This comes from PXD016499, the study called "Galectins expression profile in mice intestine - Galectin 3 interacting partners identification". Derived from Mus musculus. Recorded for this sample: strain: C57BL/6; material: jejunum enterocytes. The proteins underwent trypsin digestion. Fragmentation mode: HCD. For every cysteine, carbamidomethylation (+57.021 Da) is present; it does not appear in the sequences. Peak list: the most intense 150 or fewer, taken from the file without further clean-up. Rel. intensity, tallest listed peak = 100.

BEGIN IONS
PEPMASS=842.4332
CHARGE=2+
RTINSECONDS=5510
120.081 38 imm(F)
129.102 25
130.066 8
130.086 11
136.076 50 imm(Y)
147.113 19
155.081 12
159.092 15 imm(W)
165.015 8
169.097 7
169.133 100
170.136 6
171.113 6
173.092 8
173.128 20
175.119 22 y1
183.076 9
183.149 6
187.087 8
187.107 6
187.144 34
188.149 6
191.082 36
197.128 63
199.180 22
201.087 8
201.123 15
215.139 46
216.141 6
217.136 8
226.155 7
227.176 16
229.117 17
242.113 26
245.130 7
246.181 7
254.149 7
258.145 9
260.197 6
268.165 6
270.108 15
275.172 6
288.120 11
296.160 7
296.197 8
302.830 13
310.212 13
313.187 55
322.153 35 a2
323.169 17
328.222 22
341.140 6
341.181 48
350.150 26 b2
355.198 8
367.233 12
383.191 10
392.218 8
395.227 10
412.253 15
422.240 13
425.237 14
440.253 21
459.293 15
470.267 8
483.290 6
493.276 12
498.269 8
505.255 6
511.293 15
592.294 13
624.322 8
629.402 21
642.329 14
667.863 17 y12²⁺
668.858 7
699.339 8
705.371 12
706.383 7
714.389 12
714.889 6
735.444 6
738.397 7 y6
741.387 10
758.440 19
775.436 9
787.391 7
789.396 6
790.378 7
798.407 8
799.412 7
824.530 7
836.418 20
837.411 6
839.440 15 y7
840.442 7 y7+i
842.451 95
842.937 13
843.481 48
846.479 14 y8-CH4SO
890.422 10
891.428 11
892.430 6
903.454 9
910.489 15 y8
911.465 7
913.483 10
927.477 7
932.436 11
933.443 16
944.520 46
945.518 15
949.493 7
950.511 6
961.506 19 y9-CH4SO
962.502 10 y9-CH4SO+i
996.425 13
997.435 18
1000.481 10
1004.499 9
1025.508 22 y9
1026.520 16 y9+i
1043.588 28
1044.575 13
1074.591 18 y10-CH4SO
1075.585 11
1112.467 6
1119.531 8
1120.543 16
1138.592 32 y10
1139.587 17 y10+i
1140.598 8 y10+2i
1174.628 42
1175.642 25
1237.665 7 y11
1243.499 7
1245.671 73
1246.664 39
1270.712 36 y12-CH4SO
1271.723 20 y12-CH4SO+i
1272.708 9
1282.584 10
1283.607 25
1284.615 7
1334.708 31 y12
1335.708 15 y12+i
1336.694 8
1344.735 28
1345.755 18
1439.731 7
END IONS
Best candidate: YWPVLDATFVM(ox)VAR (prob. 99%)
Modified residues: oxidation on M11; Chemical formula: C80H118N18O20S; Theoretical neutral mass: 1682.8490 Da; Matched intensity: 20%; Backbone bonds with an ion: 8 of 13